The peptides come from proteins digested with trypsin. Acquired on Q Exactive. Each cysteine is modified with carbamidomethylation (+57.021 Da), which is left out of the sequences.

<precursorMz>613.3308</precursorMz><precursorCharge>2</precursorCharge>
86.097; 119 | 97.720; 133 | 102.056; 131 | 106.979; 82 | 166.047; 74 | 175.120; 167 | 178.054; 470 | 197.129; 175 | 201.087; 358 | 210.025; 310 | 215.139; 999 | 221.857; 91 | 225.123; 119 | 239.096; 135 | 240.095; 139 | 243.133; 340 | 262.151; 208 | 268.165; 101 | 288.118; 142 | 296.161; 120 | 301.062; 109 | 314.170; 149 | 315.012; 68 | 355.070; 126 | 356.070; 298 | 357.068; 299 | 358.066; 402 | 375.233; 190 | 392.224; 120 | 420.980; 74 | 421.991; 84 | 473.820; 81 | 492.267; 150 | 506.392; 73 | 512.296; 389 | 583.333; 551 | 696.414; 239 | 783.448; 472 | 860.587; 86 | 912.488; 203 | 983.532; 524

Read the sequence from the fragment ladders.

The precursor ion at m/z 613.3308 carries charge 2+, so its neutral mass is 1224.647 Da.

Reading the y ions from the C-terminus, with water plus a proton (19.018) as the start:
y1 175.120: +156.102 = R
y2 262.151: +87.031 = S
y3 375.233: +113.082 = L/I
y4 512.296: +137.063 = H
y5 583.333: +71.037 = A
y6 696.414: +113.081 = L/I
y7 783.448: +87.034 = S
y8 912.488: +129.040 = E
y9 983.532: +71.044 = A
Whole peptide (MH+) minus the last y ion: 242.12 = a gap (could be E + L/I, or K + N, in either order)

Series: b; read from: N-terminus; start: a proton (1.007):
b2 243.133: +242.126 = a gap (could be E + L/I, or K + N, in either order)
b3 314.170: +71.037 = A

Result: [242.126]AESLAHLSR, incomplete where a mass is shown. Each L may be isoleucine.

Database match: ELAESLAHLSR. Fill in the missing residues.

EL weighs 242.127, for the gap of 242.126.
Its calculated mass is 1224.646 Da, and the precursor gives 1224.647.

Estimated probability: 99%
Fragment matches: L/I immonium 86.10 | a1 102.06 | y1 175.12 | internal-AE 201.09 | a2 215.14 | b2-H2O 225.12 | b2 243.13 | y2 262.15 | internal-AES 288.12 | b3-H2O 296.16 | b3 314.17 | y3 375.23 | y7²⁺ 392.22 | y9²⁺ 492.27 | y4 512.30 | y5 583.33 | y6 696.41 | y7 783.45 | y8 912.49 | y9 983.53